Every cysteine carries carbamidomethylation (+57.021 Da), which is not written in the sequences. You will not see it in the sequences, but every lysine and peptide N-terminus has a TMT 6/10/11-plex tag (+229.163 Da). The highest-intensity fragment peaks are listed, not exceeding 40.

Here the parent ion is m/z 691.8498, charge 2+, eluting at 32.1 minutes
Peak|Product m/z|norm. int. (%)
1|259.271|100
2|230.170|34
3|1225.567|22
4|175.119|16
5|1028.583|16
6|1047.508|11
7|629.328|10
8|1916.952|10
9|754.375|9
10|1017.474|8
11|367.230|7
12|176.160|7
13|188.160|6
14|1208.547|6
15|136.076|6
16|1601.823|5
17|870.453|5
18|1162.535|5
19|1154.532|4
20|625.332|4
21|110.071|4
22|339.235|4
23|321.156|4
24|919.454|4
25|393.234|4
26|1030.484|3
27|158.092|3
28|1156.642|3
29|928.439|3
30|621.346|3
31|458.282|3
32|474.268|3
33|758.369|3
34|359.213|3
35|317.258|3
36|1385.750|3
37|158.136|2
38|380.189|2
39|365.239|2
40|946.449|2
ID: HFDESTVYR
Assignment confidence: near certain, 99%
Close rivals: -
Modified residues: only the fixed ones
Monoisotopic mass: 1381.6829 Da
Mass error: +1.5 ppm
Matched intensity: 31%
Bonds covered: 5 of 8
Species: Bacillus subtilis
Observed mass: 1381.685 Da
Stretches of unproven order: F2-D3, S5-T6, V7-Y8
Annotated peaks: 230.170 intact tag, 175.119 y1, 629.328 b3, 754.375 y6, 367.230 b1, 136.076 imm. Y, 625.332 y5, 110.071 imm. H, 339.235 a1, 321.156 y2-NH3, 158.092 y1-NH3, 928.439 b6-H2O, 758.369 b4, 946.449 b6
Probably co-isolated: YYKDQTQSEVAER (3+), giving 474.268 y4, 919.454 y8, 1028.583 b4, 1047.508 y9, 1156.642 b5, 1162.535 y10, 1385.750 b7, 1601.823 b9

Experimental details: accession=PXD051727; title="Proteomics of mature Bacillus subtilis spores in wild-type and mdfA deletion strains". The biological material was derived from Bacillus subtilis PY79. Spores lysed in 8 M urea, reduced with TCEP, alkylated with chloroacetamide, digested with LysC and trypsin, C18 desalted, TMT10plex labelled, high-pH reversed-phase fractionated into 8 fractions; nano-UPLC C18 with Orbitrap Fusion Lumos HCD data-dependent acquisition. Proteolytic enzyme: trypsin.